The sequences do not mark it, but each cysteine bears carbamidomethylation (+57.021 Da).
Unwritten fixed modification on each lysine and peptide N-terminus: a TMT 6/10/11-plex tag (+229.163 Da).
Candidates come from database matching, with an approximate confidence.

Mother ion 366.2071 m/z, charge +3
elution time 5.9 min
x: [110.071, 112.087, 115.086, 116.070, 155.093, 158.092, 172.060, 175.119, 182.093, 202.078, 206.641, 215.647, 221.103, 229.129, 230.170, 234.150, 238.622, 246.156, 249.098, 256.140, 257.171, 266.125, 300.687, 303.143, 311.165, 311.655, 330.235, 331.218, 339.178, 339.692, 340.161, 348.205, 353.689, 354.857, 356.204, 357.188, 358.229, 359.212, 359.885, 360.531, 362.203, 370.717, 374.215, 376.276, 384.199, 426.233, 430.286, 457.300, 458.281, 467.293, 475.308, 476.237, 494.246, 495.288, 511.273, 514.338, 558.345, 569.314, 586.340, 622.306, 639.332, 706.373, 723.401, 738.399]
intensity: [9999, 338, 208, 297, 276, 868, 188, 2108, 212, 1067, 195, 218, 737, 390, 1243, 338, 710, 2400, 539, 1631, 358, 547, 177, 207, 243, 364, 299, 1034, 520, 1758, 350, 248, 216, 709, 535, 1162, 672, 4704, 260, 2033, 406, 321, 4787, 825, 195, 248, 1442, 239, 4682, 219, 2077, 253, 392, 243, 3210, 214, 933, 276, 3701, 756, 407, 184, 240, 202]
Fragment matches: 175.12 [y1] | 246.16 [y2] | 374.22 [y3] | 511.27 [y4] | 256.14 [y4(2+)] | 639.33 [y5] | 738.40 [y6] | 359.21 [b1] | 458.28 [b2] | 586.34 [b3] | 723.40 [b4] | 362.20 [b4(2+)] | 426.23 [b5(2+)] | 158.09 [y1-NH3] | 229.13 [y2-NH3] | 356.20 [y3-H2O] | 357.19 [y3-NH3] | 494.25 [y4-NH3] | 622.31 [y5-NH3] | 311.66 [y5-NH3(2+)] | 569.31 [b3-NH3] | 706.37 [b4-NH3] | 353.69 [b4-NH3(2+)] | 331.22 [a1] | 430.29 [a2] | 558.35 [a3] | 360.53 [precursor-NH3(3+)] | 266.13 [int. QH] | 110.07 [imm(H)] | 112.09 [imm(R-NH3)] | 230.17 [intact tag]
ID: EVQHQAR
Posterior probability: 99%
Chemical formula: C43[13C]4H78N15[15N]O14
Calculated monoisotopic mass: 1095.5988 Da
Precursor error: +0.6 ppm
Intensity explained: 77%
Cleavages seen: 6 of 6
Observed mass: 1095.599 Da

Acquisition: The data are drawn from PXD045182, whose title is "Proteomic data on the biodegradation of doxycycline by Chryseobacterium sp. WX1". Organism of origin: Chryseobacterium sp. P567. Sample conditions: strain: WX1; material: cells; time: 24 h; medium: doxycycline degradation medium. Peptides were produced with trypsin as the protease. Note that the data were acquired on Orbitrap Exploris 480 with HCD fragmentation.